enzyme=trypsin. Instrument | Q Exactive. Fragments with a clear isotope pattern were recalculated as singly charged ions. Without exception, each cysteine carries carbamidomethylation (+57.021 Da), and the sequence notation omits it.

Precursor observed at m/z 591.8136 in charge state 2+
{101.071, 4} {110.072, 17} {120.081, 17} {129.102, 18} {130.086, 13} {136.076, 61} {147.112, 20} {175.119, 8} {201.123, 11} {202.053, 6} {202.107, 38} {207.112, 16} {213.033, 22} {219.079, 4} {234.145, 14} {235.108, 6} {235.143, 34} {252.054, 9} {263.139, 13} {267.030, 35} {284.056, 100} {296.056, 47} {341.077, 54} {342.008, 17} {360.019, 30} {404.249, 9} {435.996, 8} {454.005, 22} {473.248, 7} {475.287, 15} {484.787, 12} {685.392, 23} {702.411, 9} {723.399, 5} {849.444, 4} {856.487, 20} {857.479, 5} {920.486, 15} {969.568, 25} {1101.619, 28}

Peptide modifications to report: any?
The answer is yes: oxidation on M4.

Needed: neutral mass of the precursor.
Applying (m/z − 1.00728) × 2 yields 1181.613 Da.

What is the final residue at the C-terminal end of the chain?
That is lysine (K).

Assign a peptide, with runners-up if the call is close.
VYAM[Oxidation]NIAGLSK - secure

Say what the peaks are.
imm Y 136.08 | a2 235.14 | y7-NH3 685.39 | y9-CH4SO 856.49 | y1 147.11 | y1-H2O 129.10 | y9 920.49 | y5 475.29 | y2 234.15 | y1-NH3 130.09 | b2 263.14 | y7 702.41 | y4 404.25 | y8 849.44